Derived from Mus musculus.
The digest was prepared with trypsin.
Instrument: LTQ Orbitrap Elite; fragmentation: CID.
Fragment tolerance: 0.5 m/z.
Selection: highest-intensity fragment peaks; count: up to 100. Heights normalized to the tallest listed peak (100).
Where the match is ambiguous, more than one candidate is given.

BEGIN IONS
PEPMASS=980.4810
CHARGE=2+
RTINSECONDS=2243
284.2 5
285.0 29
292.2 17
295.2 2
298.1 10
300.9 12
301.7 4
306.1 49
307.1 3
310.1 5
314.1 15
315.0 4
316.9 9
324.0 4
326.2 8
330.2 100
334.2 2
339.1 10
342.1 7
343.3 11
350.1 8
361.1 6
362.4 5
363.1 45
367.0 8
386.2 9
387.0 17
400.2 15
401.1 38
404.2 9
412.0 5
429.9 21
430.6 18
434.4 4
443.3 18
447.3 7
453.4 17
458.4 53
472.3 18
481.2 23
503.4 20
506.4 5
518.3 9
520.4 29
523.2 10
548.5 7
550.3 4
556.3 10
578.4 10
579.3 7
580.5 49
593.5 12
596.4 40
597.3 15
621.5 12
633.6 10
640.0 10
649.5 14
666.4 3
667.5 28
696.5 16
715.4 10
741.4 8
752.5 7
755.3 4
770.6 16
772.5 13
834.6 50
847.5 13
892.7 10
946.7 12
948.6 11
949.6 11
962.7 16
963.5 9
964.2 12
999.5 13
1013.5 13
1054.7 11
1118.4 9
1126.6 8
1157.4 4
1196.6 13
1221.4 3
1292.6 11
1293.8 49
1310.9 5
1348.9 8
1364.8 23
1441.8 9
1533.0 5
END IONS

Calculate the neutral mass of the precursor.
1958.947 Da; that is (m/z − 1.00728) times 2.

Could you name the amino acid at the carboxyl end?
It is lysine (K).

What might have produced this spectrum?
FPVHDAPFTNTTEVQEK
P(correct): 99%

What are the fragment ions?
a4 453.4
y4 503.4
b5-H2O 578.4
b5 596.4
b5 M+1 597.3
b6-H2O 649.5
b6 667.5
y7 834.6
y8 948.6
b10 1126.6
y10 1196.6
y11 1293.8
b12-H2O 1310.9
y12 1364.8

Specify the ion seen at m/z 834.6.
m/z 834.6 represents y7, namely the last 7 residues (TTEVQEK), charge 1+.

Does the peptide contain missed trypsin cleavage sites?
Count: 0.